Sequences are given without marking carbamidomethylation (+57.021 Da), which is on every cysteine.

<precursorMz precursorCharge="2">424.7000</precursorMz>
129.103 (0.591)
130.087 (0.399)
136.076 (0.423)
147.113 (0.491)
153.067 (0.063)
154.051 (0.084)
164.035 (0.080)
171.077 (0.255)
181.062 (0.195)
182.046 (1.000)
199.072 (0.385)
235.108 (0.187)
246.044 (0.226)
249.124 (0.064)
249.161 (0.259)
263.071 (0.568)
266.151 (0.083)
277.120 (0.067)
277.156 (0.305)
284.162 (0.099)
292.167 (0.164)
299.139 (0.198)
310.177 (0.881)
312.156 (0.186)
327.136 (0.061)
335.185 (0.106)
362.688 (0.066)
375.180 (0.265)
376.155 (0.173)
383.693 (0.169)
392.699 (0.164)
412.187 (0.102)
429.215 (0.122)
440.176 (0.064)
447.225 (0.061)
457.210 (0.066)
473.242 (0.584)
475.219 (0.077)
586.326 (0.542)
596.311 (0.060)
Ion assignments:
147.11 → y1 +K
310.18 → y2 +Y
473.24 → y3 +Y
586.33 → y4 +L
263.07 → b2 +DM(ox)
376.16 → b3 +L
129.10 → y1-H2O
130.09 → y1-NH3
292.17 → y2-H2O
199.07 → b2-CH4SO
312.16 → b3-CH4SO
475.22 → b4-CH4SO
392.70 → parent-CH4SO(2+)
249.16 → internal LY-CO
277.16 → internal LY
299.14 → internal YY-CO
327.14 → internal YY
136.08 → imm. Y
Suggested sequence: DM(ox)LYYK
How sure: secure
Modifications: oxidation on M2; Elemental formula: C39H57N7O12S; Theoretical neutral mass: 847.3786 Da; Precursor mass error: +8.1 ppm; Share of listed intensity explained: 65%; Source protein: Spermatogenesis-associated protein 13 (SPATA13, Q96N96); Protein positions: 494-499; Species: Homo sapiens; Order not fixed by the main ion series: D1-M2

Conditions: Source species: Homo sapiens. Protease used: trypsin. The spectra were recorded with HCD fragmentation.